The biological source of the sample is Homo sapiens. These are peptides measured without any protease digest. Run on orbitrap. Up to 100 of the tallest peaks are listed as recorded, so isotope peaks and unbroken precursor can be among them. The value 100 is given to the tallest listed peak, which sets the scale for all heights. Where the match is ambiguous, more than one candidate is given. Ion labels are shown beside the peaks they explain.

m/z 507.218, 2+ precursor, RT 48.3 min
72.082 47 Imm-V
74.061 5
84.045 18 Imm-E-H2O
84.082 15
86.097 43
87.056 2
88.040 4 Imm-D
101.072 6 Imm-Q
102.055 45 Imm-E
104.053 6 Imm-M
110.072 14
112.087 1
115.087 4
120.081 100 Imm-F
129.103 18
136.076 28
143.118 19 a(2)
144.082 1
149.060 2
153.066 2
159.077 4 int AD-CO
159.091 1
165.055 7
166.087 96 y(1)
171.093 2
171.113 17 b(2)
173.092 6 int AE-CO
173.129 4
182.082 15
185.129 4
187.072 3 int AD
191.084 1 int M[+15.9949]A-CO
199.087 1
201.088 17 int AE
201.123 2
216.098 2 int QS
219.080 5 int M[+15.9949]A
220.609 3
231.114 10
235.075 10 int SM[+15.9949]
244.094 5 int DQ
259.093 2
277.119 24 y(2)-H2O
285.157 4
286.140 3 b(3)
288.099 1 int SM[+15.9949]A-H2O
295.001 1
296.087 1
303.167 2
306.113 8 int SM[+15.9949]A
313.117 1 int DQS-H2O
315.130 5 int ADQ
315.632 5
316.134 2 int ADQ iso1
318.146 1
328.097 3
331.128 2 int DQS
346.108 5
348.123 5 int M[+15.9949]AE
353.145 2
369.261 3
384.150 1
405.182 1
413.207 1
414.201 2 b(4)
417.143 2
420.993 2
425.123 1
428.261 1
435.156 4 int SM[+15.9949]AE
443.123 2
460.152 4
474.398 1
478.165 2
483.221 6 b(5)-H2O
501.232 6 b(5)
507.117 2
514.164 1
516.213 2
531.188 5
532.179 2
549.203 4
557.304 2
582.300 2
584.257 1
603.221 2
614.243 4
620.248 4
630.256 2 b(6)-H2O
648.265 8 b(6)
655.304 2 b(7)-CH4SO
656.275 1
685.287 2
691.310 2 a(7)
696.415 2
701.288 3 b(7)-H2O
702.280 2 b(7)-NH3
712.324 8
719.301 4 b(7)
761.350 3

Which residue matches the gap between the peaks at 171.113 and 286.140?
The interval measures 115.027 and matches aspartate (D), residue mass 115.027.

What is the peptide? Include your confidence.
1. VADQSM[+15.9949]AEF	0.99

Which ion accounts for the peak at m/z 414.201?
m/z 414.201: b(4), the first 4 residues (VADQ), charge 1+.